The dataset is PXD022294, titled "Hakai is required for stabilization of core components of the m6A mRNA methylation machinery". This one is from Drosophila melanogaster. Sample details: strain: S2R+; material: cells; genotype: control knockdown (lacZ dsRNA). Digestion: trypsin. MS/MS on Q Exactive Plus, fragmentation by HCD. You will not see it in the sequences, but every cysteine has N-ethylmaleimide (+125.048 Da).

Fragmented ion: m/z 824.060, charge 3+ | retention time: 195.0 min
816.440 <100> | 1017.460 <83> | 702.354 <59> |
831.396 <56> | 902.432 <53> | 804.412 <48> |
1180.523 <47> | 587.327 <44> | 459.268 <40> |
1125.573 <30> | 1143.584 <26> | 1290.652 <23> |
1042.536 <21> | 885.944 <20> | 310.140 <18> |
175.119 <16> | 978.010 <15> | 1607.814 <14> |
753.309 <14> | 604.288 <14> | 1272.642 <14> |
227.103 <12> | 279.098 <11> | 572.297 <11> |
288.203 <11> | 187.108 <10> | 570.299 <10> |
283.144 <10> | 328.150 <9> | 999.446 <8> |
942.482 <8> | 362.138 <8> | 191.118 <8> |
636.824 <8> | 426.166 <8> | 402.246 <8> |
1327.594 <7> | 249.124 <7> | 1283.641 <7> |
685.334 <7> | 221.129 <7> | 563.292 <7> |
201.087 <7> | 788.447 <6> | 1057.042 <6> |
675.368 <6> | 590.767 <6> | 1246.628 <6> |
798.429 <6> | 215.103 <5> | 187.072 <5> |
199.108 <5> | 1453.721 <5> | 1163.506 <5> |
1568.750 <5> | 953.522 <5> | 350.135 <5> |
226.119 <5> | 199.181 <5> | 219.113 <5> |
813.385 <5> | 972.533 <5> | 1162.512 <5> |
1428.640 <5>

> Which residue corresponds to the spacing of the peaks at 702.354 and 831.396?
Peak-to-peak difference 129.042; matches glutamate (E), residue mass 129.043.

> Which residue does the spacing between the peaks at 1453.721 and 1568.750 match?
Difference 115.029, in line with aspartate (D) (residue mass 115.027).

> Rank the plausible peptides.
AFTFHVLPETFYDAEDQGNLR - 99%

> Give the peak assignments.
{"175.119": "y1", "187.072": "internal-DA", "191.118": "a2", "199.108": "internal-PE-CO", "201.087": "internal-AE", "219.113": "b2", "221.129": "internal-FT-CO", "227.103": "internal-PE", "249.124": "internal-FT", "279.098": "internal-YD", "288.203": "y2", "310.140": "internal-PET-H2O", "328.150": "internal-PET", "350.135": "internal-YDA", "402.246": "y3", "426.166": "internal-FYD", "459.268": "y4", "563.292": "b10-H2O 2+", "570.299": "y5-NH3", "572.297": "b10 2+", "587.327": "y5", "590.767": "y10 2+", "604.288": "b5", "636.824": "b11-H2O 2+", "702.354": "y6", "753.309": "internal-PETFYD", "788.447": "a7", "798.429": "b7-H2O", "813.385": "y7-H2O", "816.440": "b7", "831.396": "y7", "902.432": "y8", "999.446": "y9-H2O", "1017.460": "y9", "1042.536": "b9", "1125.573": "b10-H2O", "1143.584": "b10", "1162.512": "y10-H2O", "1163.506": "y10-NH3", "1180.523": "y10", "1272.642": "b11-H2O", "1290.652": "b11", "1327.594": "y11", "1428.640": "y12", "1453.721": "b12", "1568.750": "b13"}

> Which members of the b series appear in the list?
b2, b5, b7, b9, b10, b11, b12 and b13.

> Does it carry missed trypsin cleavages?
None were missed.

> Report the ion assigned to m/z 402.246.
The ion y3 gives the peak at m/z 402.246; it corresponds to the last 3 residues (NLR), charge 1+.

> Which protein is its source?
Dystroglycan 1 (Dg, A0A0C4DHF6), residues 669 to 689.